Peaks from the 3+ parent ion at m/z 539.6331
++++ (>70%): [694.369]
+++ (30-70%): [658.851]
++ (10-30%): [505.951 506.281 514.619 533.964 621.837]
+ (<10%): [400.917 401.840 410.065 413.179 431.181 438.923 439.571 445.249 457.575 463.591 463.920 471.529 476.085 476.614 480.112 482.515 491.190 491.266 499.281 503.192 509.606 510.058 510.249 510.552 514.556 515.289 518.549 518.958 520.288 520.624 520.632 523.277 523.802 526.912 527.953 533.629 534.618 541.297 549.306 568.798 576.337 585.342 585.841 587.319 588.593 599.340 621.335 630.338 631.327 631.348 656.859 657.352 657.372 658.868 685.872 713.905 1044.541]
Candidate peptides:
1. TKAGSKGGNLRDKLDG (90%)
Modified residues: none
Precursor mass error: +8.2 ppm
Share of listed intensity explained: 47%
Organism: Mus musculus
Observed mass: 1615.877 Da
Order not shown by the fragments: G7-K13, D15-G16
Marked peaks: 1044.541 [y10]; 630.338 [y12^2+]; 658.851 [y13^2+]; 439.571 [y13^3+]; 694.369 [y14^2+]; 505.951 [y15^3+]; 445.249 [b5]; 657.372 [b13^2+]; 713.905 [b14^2+]; 621.335 [y12-H2O^2+]; 621.837 [y12-NH3^2+]; 533.629 [prec-H2O^3+]; 533.964 [prec-NH3^3+]; 506.281 [y15^3+ isotope]

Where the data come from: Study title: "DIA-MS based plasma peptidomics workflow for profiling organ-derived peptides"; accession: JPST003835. The sample was prepared from Mus musculus. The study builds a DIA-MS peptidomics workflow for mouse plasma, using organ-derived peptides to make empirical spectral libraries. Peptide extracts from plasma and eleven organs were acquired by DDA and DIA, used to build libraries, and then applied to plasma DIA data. Recorded for this sample: material: liver; extract: endogenous peptide extract. There was no protease digestion in this experiment. Instrument used: timsTOF HT.